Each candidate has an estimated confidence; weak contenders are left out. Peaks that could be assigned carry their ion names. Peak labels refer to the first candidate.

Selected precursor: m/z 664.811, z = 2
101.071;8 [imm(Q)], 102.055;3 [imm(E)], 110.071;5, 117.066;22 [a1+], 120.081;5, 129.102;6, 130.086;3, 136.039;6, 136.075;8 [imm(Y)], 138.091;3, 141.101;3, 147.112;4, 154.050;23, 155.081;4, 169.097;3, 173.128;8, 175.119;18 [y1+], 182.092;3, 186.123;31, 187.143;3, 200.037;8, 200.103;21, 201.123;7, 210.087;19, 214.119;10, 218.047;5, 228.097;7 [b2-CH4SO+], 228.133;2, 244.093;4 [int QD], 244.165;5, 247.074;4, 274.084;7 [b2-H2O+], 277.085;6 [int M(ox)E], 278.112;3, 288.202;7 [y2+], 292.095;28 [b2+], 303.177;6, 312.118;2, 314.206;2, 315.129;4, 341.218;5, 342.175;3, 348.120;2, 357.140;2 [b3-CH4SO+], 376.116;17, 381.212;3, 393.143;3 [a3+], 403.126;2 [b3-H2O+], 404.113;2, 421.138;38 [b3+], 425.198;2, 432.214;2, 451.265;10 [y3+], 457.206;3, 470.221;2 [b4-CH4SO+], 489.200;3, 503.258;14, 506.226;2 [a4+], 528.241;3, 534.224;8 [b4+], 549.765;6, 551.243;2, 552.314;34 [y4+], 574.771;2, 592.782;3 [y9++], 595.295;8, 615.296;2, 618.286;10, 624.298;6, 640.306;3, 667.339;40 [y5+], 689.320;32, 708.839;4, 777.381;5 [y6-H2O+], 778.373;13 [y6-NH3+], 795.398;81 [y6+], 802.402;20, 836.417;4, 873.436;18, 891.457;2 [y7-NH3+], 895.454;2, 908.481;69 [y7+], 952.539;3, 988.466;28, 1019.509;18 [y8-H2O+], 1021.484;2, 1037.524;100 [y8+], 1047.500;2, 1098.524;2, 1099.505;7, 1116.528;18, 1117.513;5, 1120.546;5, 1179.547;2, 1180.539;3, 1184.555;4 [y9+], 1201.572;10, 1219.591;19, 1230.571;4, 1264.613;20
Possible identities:
  (cam)-SM(ox)ELQDTYLR, high, 85%
Mods: carbamidomethylation on the N-terminus and oxidation on M2
Elemental formula: C55H89N15O21S
Matched intensity: 52%
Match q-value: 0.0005
Order not fixed by the main ion series: none

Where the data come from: Species of origin: Flavobacterium johnsoniae. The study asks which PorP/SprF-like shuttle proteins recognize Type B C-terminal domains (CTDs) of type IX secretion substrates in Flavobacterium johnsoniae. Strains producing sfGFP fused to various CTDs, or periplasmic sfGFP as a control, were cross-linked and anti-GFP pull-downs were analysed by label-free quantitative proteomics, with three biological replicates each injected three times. Digest: trypsin. The instrument used was Q Exactive Plus. Fragments with a clear isotope pattern were recalculated as singly charged ions.